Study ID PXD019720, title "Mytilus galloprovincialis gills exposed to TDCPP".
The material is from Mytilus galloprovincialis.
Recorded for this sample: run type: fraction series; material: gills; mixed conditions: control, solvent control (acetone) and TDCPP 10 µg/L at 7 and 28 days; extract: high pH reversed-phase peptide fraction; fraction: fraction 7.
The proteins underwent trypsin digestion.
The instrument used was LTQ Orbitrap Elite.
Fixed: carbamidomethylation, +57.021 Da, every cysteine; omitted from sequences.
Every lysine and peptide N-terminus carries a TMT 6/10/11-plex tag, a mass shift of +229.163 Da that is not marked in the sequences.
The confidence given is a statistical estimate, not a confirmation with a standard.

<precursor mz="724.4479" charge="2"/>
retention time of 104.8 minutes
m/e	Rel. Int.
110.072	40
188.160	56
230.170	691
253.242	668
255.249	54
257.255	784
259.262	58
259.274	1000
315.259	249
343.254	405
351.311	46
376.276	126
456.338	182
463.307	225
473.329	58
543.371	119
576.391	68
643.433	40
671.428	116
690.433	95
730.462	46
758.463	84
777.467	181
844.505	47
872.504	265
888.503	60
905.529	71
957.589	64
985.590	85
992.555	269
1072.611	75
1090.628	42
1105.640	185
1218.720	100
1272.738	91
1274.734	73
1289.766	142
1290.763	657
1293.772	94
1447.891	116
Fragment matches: 376.276 y1 +K, 463.307 y2 +S, 576.391 y3 +I, 690.433 y4 +N, 777.467 y5 +S, 905.529 y6 +Q, 992.555 y7 +S, 1105.640 y8 +L, 343.254 b1 +L, 456.338 b2 +L, 543.371 b3 +S, 671.428 b4 +Q, 758.463 b5 +S, 872.504 b6 +N, 985.590 b7 +I, 1072.611 b8 +S, 888.503 y6-NH3, 315.259 a1, 643.433 a4, 730.462 a5, 844.505 a6, 957.589 a7, 1447.891 parent, 230.170 intact tag
Best candidate: LLSQSNISK (confidence 99%)
PTMs: only the fixed ones
Elemental formula: C58[13C]8H116N14[15N]2O19
Theoretical neutral mass: 1446.8812 Da
Mass error: +0.1 ppm
Backbone bonds with an ion: 8 of 8
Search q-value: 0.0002
Protein match: non-specific serine/threonine protein kinase (MGAL_10B034159, A0A8B6E2E6)
Residues: 94-102
Species: Mytilus galloprovincialis
Stretches of unproven order: none